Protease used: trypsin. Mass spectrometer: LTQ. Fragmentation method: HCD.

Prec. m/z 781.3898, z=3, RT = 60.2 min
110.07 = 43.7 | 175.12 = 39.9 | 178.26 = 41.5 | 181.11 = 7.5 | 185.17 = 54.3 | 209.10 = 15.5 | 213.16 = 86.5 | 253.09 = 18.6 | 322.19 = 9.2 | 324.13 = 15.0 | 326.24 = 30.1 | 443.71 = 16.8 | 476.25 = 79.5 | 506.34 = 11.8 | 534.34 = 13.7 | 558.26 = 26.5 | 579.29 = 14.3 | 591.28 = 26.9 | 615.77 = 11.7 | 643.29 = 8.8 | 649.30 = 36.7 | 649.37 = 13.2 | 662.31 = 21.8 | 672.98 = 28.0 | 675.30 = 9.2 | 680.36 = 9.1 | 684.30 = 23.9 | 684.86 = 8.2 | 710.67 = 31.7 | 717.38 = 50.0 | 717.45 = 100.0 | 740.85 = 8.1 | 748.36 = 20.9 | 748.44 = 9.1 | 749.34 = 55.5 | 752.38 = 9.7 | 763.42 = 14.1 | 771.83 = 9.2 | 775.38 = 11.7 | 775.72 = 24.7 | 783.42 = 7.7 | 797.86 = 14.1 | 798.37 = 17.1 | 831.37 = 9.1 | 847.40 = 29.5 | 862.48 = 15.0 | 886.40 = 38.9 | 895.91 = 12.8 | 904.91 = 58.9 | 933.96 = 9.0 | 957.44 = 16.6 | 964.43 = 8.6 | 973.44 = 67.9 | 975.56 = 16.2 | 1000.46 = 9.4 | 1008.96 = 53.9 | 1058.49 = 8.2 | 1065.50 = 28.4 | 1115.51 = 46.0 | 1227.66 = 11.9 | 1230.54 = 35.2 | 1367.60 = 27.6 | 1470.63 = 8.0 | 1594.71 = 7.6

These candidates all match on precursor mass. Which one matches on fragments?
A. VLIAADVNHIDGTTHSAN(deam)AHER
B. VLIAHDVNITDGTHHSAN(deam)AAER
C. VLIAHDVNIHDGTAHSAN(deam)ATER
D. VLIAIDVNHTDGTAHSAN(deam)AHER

Chosen: C (VLIAHDVNIHDGTAHSAN(deam)ATER).

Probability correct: 0.99
Fragment matches:
175.12	y1
476.25	y4
591.28	y5
662.31	y6
749.34	y7
886.40	y8
443.71	y8^2+
957.44	y9
1058.49	y10
1115.51	y11
558.26	y11^2+
1230.54	y12
615.77	y12^2+
1367.60	y13
684.30	y13^2+
740.85	y14^2+
1594.71	y15
797.86	y15^2+
847.40	y16^2+
904.91	y17^2+
973.44	y18^2+
1008.96	y19^2+
672.98	y19^3+
1065.50	y20^2+
710.67	y20^3+
748.36	y21^3+
213.16	b2
326.24	b3
534.34	b5
649.37	b6
748.44	b7
862.48	b8
975.56	b9
1227.66	b11
933.96	b18^2+
675.30	y13-H2O^2+
895.91	y17-H2O^2+
964.43	y18-H2O^2+
185.17	a2
506.34	a5
775.38	parent-H2O^3+
775.72	parent-NH3^3+
181.11	int. AH-CO
209.10	int. AH
253.09	int. HD
322.19	int. IAH
324.13	int. AHD
110.07	imm. H
798.37	y15^2+ iso1